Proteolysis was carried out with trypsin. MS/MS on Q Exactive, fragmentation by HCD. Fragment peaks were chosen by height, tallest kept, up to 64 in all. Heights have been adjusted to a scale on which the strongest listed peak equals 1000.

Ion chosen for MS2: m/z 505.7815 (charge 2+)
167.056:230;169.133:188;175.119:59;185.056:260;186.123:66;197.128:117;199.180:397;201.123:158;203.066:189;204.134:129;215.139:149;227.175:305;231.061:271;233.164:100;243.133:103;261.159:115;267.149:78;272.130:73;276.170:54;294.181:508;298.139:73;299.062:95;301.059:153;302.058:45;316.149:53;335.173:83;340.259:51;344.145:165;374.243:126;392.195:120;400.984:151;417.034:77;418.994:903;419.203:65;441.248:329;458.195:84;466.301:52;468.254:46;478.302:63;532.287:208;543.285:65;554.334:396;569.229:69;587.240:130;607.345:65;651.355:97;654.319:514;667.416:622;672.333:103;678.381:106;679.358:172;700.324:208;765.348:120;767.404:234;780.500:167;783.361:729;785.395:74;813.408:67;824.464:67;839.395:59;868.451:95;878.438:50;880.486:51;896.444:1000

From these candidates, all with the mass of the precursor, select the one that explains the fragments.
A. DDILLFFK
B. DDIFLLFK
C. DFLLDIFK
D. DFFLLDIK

A
Matches (b and y ions) = 7 for A, 5 for B, 1 for C and 0 for D.

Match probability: 99%
Ion assignments: a2 at 203.066; b2 at 231.061; y2-H2O at 276.170; y2 at 294.181; a3 at 316.149; internal-ILL at 340.259; b3 at 344.145; internal-LLF at 374.243; y3 at 441.248; y4 at 554.334; y5 at 667.416; y6 at 780.500